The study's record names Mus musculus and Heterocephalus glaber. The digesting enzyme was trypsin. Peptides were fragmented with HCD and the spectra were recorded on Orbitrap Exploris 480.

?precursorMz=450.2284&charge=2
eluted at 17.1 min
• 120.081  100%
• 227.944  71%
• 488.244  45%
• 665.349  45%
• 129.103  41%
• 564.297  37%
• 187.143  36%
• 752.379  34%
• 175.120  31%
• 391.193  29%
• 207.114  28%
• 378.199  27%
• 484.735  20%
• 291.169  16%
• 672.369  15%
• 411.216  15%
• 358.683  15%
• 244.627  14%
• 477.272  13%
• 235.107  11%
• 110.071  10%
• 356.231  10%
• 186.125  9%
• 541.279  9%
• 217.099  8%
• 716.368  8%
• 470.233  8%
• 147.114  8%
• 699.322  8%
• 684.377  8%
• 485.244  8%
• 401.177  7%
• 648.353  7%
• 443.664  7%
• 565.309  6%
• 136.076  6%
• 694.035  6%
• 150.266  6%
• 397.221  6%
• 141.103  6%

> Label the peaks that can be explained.
120.08 → imm F
129.10 → y1-H2O
147.11 → y1
186.13 → y2-H2O
207.11 → a2
217.10 → b2-H2O
235.11 → b2
291.17 → y3
378.20 → y4
477.27 → y5
564.30 → y6
665.35 → y7
752.38 → y8

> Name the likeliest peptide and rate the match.
FSTSVSSGK
Reliability: very high

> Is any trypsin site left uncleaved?
No site was missed.